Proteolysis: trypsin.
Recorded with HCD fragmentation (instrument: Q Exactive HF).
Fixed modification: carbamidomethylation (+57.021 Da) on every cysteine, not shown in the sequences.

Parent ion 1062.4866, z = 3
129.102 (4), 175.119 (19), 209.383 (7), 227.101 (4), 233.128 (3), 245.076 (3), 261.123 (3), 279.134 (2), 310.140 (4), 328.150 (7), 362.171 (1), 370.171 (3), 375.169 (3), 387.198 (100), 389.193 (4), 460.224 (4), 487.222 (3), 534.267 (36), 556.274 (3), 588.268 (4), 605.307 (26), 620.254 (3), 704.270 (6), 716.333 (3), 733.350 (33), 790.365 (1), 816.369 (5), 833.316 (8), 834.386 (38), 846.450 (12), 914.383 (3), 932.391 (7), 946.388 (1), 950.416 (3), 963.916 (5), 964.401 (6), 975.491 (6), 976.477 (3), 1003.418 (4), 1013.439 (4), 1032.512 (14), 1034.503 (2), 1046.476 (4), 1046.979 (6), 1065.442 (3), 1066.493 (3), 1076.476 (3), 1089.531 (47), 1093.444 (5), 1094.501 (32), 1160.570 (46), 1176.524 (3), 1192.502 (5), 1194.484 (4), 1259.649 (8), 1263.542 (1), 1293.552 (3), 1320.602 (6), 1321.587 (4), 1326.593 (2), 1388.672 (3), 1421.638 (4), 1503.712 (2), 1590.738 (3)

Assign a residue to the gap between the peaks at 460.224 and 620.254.
Gap 160.030: cysteine (C) with carbamidomethylation, residue mass 160.031.

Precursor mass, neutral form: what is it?
3184.438 Da, calculated as (m/z − 1.00728) × 3.

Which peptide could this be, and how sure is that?
KMEACITPYPETSSSDEVAGGELQAFPDR - near certain

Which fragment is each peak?
175.119 [y1], 227.101 [int(PE)], 233.128 [int(PY-CO)], 245.076 [int(DE)], 261.123 [int(PY)], 310.140 [int(PET-H2O)], 328.150 [int(PET)], 362.171 [int(TPY)], 370.171 [y3-NH3], 375.169 [int(CIT)], 387.198 [y3], 460.224 [b4], 487.222 [int(PYPE)], 534.267 [y4], 588.268 [int(PYPET)], 605.307 [y5], 620.254 [b5], 716.333 [y6-NH3], 816.369 [b7-H2O], 834.386 [b7], 846.450 [y7], 963.916 [b17++], 975.491 [y8], 1013.439 [b18++], 1032.512 [y9], 1046.476 [y20++], 1046.979 [y20++ M+1], 1089.531 [y10], 1094.501 [b9], 1160.570 [y11], 1176.524 [y22++], 1259.649 [y12], 1320.602 [b11], 1326.593 [b25++], 1388.672 [y13], 1421.638 [b12], 1503.712 [y14], 1590.738 [y15]